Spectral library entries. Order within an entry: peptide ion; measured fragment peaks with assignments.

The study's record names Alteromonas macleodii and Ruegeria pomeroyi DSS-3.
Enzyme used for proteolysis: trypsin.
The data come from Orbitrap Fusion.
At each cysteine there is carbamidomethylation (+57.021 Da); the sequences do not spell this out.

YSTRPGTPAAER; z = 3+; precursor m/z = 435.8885
158.092 5.4% = y1-NH3, 169.097 5.2% = int. PA, 175.119 32.5% = y1, 178.086 8.7%,
185.165 17.1%, 213.160 5.3%, 223.107 17.2% = a2, 241.129 8.5%,
251.102 5.4% = b2, 269.125 3.8%, 272.148 26.4% = y5++, 287.135 4.0% = y2-NH3,
345.188 10.9% = int. STR, 356.193 4.7%, 358.172 3.6% = y3-NH3, 375.198 20.0% = y3,
446.236 36.7% = y4, 469.249 3.5% = y9-NH3++, 506.271 5.6%, 508.250 4.4% = b4,
513.279 3.8%, 519.280 3.6% = y10-H2O++, 528.284 38.1% = y10++, 531.288 14.0%,
543.289 42.0% = y5, 549.787 12.0%, 553.790 5.3%, 562.793 15.8% = y11-H2O++,
571.799 100.0% = y11++, 582.301 3.5%, 600.311 6.8%, 642.318 4.1%,
660.330 37.5%, 662.326 6.8% = b6, 719.349 5.8%, 735.377 10.9% = a7,
745.363 8.2% = b7-H2O, 759.400 8.1%, 763.374 9.1% = b7, 798.410 25.0% = y8
Conf.: very strong, 99%

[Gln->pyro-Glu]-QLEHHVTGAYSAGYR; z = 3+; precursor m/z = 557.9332
158.092 11.3% = y1-NH3, 159.076 13.1% = int. TG, 169.097 16.4%, 175.119 37.4% = y1,
186.087 13.4%, 187.107 23.0%, 197.128 15.8% = a2, 215.101 25.0%,
272.124 9.5%, 297.156 10.3%, 345.104 11.0%, 346.183 15.7%,
350.183 13.6%, 378.178 8.9% = y3-NH3, 395.204 31.5% = y3, 414.705 9.4% = b7++,
434.207 14.7% = b8-H2O++, 443.213 53.5% = b8++, 459.265 35.7%, 466.240 46.9% = y4,
478.732 16.5% = b9++, 491.223 22.0% = b4, 516.289 9.1%, 529.268 8.6%,
553.272 100.0% = y5, 588.337 11.6%, 600.288 26.2% = a5, 628.282 44.7% = b5,
671.420 11.8%, 687.405 12.1%, 716.335 35.3% = y6, 727.347 14.4% = b6,
728.447 37.4%, 787.384 9.6%, 844.390 24.4% = y8, 885.418 22.6% = b8,
900.487 42.6%, 945.443 11.1% = y9, 956.452 25.7% = b9, 1015.513 30.7%
Conf.: very strong, 99%

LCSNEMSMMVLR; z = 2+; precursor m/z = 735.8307
157.133 12.0%, 171.112 8.3%, 175.119 30.4% = y1, 183.112 8.1%,
227.102 8.0%, 246.127 17.5% = a2, 248.069 6.6% = int. CS, 257.095 17.0%,
270.144 13.3%, 274.122 32.7% = b2, 288.202 15.0% = y2, 302.153 7.7%,
326.170 5.6%, 331.124 6.3% = int. SNE, 387.270 11.2% = y3, 425.139 8.2%,
491.151 5.9% = int. CSNE, 518.311 14.8% = y4, 559.317 7.3%, 583.321 11.6%,
606.300 9.6%, 611.290 6.1%, 620.293 8.5%, 640.341 15.2%,
649.351 13.9% = y5, 753.426 7.2%, 856.451 70.6%, 867.421 50.6% = y7,
937.533 7.0%, 969.535 10.6%, 996.465 21.0% = y8, 1084.513 14.5%,
1094.495 9.6%, 1095.504 11.6%, 1102.533 9.0%, 1110.508 26.6% = y9,
1179.531 7.0% = y10-H2O, 1180.512 9.9% = y10-NH3, 1197.540 100.0% = y10, 1357.568 7.5% = y11
Conf.: very strong, 99%

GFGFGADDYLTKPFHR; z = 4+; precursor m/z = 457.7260
175.119 20.7% = y1, 177.102 100.0% = a2, 201.123 3.6%, 205.097 24.2% = b2,
212.139 3.0% = int. TK-H2O, 215.138 3.0% = int. LT, 230.150 8.3% = int. TK, 231.061 2.9% = int. DD,
232.140 3.5%, 244.091 5.6% = int. GAD, 249.159 4.3%, 251.102 6.2% = int. DY-CO,
262.118 11.2% = b3, 278.653 3.4% = y4++, 279.097 3.9% = int. DY, 279.150 3.6%,
302.098 3.6% = int. ADD, 312.178 4.1% = y2, 342.700 5.6% = y5++, 359.119 5.0% = int. GADD,
382.187 2.6% = int. PFH, 393.225 4.4% = y6++, 394.123 3.2% = int. DDY, 410.851 5.7%,
412.850 6.1%, 435.867 3.1%, 449.764 7.9% = y7++, 494.189 3.2%,
522.181 3.4%, 531.296 9.5% = y8++, 539.271 4.2% = y4-NH3, 556.298 64.3% = y4,
588.807 3.0% = y9++, 645.299 2.6%, 646.319 7.0% = y10++, 684.391 12.5% = y5,
710.351 10.2% = y12++, 785.438 23.1% = y6, 898.525 8.3% = y7, 1061.598 2.8% = y8
Conf.: very strong, 99%

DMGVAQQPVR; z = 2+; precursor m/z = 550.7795
153.066 3.6%, 157.097 5.7% = int. GV, 171.076 44.0%, 171.149 6.8%,
173.056 4.0%, 175.119 27.6% = y1, 199.144 6.2%, 200.103 6.6% = int. AQ,
219.080 52.7% = a2, 228.134 3.6% = int. GVA, 235.156 4.2%, 244.093 4.5%,
247.075 41.9% = b2, 304.096 60.0% = b3, 310.114 4.9%, 354.213 12.5% = y3-NH3,
371.240 27.1% = y3, 375.171 8.3% = a4, 403.165 4.4% = b4, 432.221 6.2%,
482.273 4.6% = y4-NH3, 495.214 4.3%, 499.300 14.7% = y4, 503.257 17.2%,
610.336 4.3% = y5-NH3, 616.340 18.8%, 627.357 24.2% = y5, 660.404 4.6%,
661.408 6.1%, 681.369 4.4% = y6-NH3, 687.378 14.9%, 698.394 100.0% = y6,
731.379 5.6%, 758.415 7.3%, 788.463 5.2%, 789.467 6.9%,
797.465 11.5% = y7, 802.419 3.8%, 803.408 4.6%, 854.483 62.5% = y8
Conf.: very strong, 99%